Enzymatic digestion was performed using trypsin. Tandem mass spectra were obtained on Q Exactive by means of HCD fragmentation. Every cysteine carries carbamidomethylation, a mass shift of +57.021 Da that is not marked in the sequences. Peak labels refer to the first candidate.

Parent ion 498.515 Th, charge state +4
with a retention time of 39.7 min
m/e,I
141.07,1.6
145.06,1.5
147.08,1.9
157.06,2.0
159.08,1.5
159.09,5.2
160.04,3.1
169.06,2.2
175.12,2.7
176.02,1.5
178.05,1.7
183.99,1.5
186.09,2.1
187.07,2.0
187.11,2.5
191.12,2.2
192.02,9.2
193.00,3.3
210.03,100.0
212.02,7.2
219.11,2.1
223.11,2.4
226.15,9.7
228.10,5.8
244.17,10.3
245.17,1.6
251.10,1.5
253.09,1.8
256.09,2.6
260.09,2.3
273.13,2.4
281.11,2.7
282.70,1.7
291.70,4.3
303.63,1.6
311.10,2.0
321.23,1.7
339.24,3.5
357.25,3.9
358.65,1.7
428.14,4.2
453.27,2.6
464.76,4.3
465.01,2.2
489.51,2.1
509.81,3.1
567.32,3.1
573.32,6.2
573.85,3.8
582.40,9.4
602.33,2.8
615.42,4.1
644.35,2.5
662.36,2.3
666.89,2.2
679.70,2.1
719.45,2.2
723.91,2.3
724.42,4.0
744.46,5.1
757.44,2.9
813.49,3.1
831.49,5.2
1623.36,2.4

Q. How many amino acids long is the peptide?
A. 18 residues in total.

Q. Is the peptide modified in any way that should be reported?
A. Yes. Modification list: acetylation on the N-terminus.

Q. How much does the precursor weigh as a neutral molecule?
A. The neutral mass is 1990.031 Da, from (m/z − 1.00728) × 4.

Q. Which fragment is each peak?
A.
y2 +PK 244.17
y3 +L 357.25
y5 +PK 582.40
y5(2+) 291.70
y6 +H 719.45
y8(2+) +AD 453.27
y9(2+) +L 509.81
y10(2+) +K 573.85
y11(2+) +W 666.89
y12(2+) +N 723.91
y15(3+) +GDV 573.32
y16(3+) +S 602.33
b2 +(ac)-GS 187.07
y2-H2O 226.15
y3-H2O 339.24
b2-H2O 169.06
b3-H2O 256.09
b5-H2O 428.14
a2 159.08
int. SGD 260.09
W immonium 159.09
y12(2+)+i 724.42

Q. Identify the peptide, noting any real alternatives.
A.
1. (ac)-GSSGDVNWKLADHPKLPK | confident

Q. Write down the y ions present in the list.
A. y2, y3, y5, y6, y8, y9, y10, y11, y12, y15 and y16.